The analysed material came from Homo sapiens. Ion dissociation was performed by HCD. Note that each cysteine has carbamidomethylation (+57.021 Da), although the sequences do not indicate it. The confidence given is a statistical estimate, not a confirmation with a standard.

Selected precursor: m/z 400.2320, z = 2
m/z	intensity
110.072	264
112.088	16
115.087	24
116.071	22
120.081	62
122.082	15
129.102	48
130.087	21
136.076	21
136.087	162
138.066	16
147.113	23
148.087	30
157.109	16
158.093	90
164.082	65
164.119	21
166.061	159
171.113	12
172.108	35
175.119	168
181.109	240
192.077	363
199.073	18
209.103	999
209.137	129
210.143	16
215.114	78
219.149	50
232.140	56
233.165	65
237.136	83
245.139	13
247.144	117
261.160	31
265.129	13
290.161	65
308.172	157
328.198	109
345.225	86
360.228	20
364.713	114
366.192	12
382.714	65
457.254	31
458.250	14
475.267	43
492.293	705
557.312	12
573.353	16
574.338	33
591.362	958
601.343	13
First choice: AHVFLGR (confidence 99%)
Calculated mass: 798.4501 Da | Precursor mass error: -0.8 ppm | Source protein: G-protein-signaling modulator 1 (GPSM1, Q86YR5) | Position in protein: 258-264 | Species: Homo sapiens | Order taken from the database: none
Explained peaks: imm(H) = 110.072, imm(R-NH3) = 112.088, imm(F) = 120.081, y1-H2O = 157.109, y1-NH3 = 158.093, LG internal = 171.113, y1 = 175.119, a2 = 181.109, b2 = 209.103, y2-NH3 = 215.114, VF-CO internal = 219.149, y2 = 232.140, FL-CO internal = 233.165, HV internal = 237.136, VF internal = 247.144, FL internal = 261.160, b3-H2O = 290.161, b3 = 308.172, y3-NH3 = 328.198, y3 = 345.225, VFL internal = 360.228, y6++ = 364.713, y4-NH3 = 475.267, y4 = 492.293, y5-NH3 = 574.338, y5 = 591.362